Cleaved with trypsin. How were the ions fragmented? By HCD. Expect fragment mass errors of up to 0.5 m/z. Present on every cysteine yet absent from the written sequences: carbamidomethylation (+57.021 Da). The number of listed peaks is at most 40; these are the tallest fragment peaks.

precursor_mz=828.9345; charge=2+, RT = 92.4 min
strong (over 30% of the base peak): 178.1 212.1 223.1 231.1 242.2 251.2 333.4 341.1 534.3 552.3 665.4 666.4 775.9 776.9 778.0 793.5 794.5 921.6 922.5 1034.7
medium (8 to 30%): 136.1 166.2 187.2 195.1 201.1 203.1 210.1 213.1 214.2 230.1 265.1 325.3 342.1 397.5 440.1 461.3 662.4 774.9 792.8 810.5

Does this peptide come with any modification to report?
No, nothing to report.

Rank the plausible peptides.
#1 HLDSVLQQLQTEVF 99%

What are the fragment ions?
- 665.4: b6
- 793.5: b7
- 921.6: b8
- 666.4: b6 M+1
- 1034.7: b9
- 552.3: b5
- 794.5: b7 M+1
- 223.1: a2
- 534.3: b5-H2O
- 251.2: b2
- 397.5: b7 2+
- 166.2: y1
- 265.1: y2
- 461.3: b8 2+

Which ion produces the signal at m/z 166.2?
The annotation at m/z 166.2 is y1, which stands for the last residue (F), charge 1+.